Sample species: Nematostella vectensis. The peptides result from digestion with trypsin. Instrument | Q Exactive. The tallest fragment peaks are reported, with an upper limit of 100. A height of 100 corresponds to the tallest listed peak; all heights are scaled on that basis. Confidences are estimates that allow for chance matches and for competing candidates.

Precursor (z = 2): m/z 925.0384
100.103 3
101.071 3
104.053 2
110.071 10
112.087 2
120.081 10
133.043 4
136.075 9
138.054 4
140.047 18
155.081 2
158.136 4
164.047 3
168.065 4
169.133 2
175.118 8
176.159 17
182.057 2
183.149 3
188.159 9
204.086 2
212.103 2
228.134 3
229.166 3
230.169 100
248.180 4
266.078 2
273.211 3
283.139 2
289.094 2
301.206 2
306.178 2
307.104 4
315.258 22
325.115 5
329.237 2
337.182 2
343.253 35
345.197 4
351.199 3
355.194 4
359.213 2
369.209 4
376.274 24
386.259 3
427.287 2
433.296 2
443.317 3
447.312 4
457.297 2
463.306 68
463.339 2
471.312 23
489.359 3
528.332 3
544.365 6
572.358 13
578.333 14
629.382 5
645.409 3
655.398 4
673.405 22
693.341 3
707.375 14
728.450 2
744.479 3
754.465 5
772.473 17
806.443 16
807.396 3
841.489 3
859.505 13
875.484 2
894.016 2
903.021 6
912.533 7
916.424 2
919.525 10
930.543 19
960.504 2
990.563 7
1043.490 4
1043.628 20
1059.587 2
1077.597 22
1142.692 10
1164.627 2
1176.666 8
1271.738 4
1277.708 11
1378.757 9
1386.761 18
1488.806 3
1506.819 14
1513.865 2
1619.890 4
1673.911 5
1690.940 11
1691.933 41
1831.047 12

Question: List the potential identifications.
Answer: (tmt)-IQTTVSAIVEDSK(tmt) - confident, 99%

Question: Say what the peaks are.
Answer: 376.274: y1 | 463.306: y2 | 578.333: y3 | 707.375: y4 | 806.443: y5 | 919.525: y6 | 990.563: y7 | 1077.597: y8 | 1176.666: y9 | 1277.708: y10 | 1378.757: y11 | 1506.819: y12 | 343.253: b1 | 471.312: b2 | 572.358: b3 | 673.405: b4 | 772.473: b5 | 859.505: b6 | 930.543: b7 | 1043.628: b8 | 1142.692: b9 | 1271.738: b10 | 1386.761: b11 | 1059.587: y8-H2O | 1488.806: y12-H2O | 655.398: b4-H2O | 754.465: b5-H2O | 841.489: b6-H2O | 912.533: b7-H2O | 315.258: a1 | 443.317: a2 | 544.365: a3 | 645.409: a4 | 744.479: a5 | 101.071: immonium Q | 230.169: intact tag

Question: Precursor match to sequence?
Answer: Calc. m/z 925.0378, error +0.7 ppm.

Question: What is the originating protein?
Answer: Cyclin-D1-binding protein 1 homolog (NEMVEDRAFT_v1g161869, A7RRG2), residues 61 to 73.